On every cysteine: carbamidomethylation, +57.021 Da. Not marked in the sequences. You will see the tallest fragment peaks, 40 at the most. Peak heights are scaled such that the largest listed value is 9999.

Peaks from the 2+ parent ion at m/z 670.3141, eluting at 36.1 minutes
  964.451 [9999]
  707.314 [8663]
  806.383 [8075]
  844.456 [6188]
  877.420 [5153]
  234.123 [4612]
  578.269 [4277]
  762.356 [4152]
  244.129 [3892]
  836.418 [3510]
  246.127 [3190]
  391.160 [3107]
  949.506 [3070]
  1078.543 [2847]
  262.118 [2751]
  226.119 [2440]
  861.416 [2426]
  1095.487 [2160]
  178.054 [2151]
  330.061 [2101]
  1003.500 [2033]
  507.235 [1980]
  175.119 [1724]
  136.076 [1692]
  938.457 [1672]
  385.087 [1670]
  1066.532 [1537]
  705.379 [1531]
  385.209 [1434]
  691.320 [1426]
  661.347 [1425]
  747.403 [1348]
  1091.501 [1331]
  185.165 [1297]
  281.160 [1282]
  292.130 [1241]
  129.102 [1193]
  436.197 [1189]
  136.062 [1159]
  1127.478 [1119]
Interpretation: AATMSAVEAATCR at M+1 - 90%
Elemental formula: C52H91N17O20S2; Calculated mass: 1337.6068 Da; Share of listed intensity explained: 43%; Measured neutral mass: 1338.614 Da (M+1 peak); Stretches of unproven order: A1-T3, T11-C12
Fragment matches: y9 964.451; y6 707.314; y7 806.383; y8 877.420; y5 578.269; b3 244.129; b3-H2O 226.119; y10 1095.487; y4 507.235; y1 175.119; y3 436.197

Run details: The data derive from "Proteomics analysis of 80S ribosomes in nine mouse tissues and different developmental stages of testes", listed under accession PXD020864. This one is from Mus musculus. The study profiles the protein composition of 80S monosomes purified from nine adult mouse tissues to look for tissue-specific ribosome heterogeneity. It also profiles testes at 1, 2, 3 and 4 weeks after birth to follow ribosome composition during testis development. Conditions of this sample: material: kidney; time: adult; extract: 80S ribosome (monosome) proteins. The digesting enzyme was trypsin. Fragment spectra were generated by HCD and measured on Orbitrap Fusion Lumos.